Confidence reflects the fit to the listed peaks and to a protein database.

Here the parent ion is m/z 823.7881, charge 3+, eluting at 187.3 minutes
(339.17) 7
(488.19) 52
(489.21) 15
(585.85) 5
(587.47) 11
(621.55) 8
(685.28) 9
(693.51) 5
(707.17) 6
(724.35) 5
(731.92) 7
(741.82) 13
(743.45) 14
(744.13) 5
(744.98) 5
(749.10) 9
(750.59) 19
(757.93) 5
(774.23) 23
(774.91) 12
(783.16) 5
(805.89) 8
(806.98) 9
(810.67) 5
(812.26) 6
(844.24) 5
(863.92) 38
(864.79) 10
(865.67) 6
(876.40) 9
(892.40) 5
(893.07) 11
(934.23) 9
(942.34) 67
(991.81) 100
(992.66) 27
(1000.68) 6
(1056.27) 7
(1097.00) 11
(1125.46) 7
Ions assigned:
y6: 587.47
y8 +GV: 743.45
b8: 1000.68
b11++ +AVA: 621.55
b13++ +GS: 693.51
b14++ +E: 757.93
b16++ +LV: 863.92
b17++ +G: 892.40
b18++ +V: 942.34
b19++ +V: 991.81
b21++ +PL: 1097.00
b22++ +G: 1125.46
b14-H2O++: 749.10
y5 or b2: 488.19
Likeliest peptide: (+229.16)-EEAATLGVAVAGSELVGVVPLGAM (possible, 60%) or other (possible, 40%)

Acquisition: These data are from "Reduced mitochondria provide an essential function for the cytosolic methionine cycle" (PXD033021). The sample was sourced from Paratrimastix pyriformis. Conditions of this sample: material: cells; tmt channels: differential centrifugation subcellular fractions (LOPIT). Proteins were proteolysed with trypsin. Data were collected with CID fragmentation on Orbitrap Fusion. The fragment scans are low resolution (about ±0.5 m/z).